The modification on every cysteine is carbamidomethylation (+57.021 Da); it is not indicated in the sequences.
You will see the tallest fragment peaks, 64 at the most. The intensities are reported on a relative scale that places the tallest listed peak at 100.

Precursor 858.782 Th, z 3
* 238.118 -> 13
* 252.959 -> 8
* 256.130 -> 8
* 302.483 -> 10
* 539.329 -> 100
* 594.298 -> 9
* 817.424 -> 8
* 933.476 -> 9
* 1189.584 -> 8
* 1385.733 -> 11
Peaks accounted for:
- 539.329: y5+
- 817.424: y7+ +YD
- 1385.733: y13+
- 594.298: b6+
- 933.476: b9+ +PLE
- 1189.584: b12+ +AGQ
- 238.118: int GTP-H2O
- 256.130: int GTP
Assignment: LQGHGTPLEAGQPASVTLYDPAPVR (confidence 60%); else another sequence or form (confidence 40%)
Observed mass: 2573.324 Da

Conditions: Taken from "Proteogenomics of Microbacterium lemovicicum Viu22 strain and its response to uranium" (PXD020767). Sampled organism(s): Microbacterium sp. LEw-1055. Shotgun proteomics of the bacterium Microbacterium lemovicicum Viu22 exposed to 10 µM uranyl nitrate versus an untreated control, sampled at 30 min, 4 h and 24 h. Proteins were identified against a database derived from the strain's complete genome. The digest was prepared with trypsin. The spectra were recorded on Q Exactive HF.